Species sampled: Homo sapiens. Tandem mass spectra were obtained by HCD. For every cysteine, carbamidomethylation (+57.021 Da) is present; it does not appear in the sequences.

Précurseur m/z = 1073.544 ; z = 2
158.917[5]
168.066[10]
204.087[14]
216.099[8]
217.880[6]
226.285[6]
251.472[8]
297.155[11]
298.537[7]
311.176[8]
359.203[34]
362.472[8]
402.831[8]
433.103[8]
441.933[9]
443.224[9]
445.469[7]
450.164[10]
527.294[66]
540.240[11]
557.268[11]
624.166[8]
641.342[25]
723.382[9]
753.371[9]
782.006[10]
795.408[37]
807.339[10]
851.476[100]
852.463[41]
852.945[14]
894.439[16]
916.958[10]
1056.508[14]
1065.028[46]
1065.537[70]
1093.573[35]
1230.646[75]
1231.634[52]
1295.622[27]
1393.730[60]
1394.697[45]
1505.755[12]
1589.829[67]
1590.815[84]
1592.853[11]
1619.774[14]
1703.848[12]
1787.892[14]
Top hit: AGSVQNPVYHNQPLNPAPSR, probability 90%
Molecular formula: C93H144N30O29
Theoretical neutral mass: 2145.0715 Da
Matched intensity: 60%
Backbone bonds with an ion: 9 of 19
Organism: Homo sapiens
Observed mass: 2145.073 Da
Interpreted peaks:
216.099 b3
297.155 b4-H2O
359.203 y3
443.224 b5
527.294 y5
540.240 b6-NH3
557.268 b6
641.342 y6
753.371 b14++
795.408 y14++
851.476 y8
894.439 b17++
1065.028 precursor-NH3++
1065.537 precursor-NH3++ isotope
1093.573 y10
1230.646 y11
1295.622 b12
1505.755 b14
1589.829 y14
1619.774 b15
1703.848 y15
1787.892 b17